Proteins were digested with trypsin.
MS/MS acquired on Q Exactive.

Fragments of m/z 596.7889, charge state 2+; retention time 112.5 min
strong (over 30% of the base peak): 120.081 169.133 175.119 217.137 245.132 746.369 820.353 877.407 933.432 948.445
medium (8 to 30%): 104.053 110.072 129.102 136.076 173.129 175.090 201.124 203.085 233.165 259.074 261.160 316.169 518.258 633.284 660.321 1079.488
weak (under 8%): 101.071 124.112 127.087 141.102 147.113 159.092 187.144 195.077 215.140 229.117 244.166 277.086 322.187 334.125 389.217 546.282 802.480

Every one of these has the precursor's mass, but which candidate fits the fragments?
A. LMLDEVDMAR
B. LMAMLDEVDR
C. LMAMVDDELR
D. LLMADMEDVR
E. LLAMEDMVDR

Candidate B.

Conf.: firm, 99%
Explained peaks: 175.119 -> y1+ +R, 389.217 -> y3+ +VD, 518.258 -> y4+ +E, 633.284 -> y5+ +D, 746.369 -> y6+ +L, 877.407 -> y7+ +M, 948.445 -> y8+ +A, 1079.488 -> y9+ +M, 245.132 -> b2+ +LM, 316.169 -> b3+ +A, 217.137 -> a2+, 175.090 -> internal MA-CO, 201.124 -> internal LD-CO, 203.085 -> internal MA, 229.117 -> internal LD, 334.125 -> internal MAM, 104.053 -> imm. M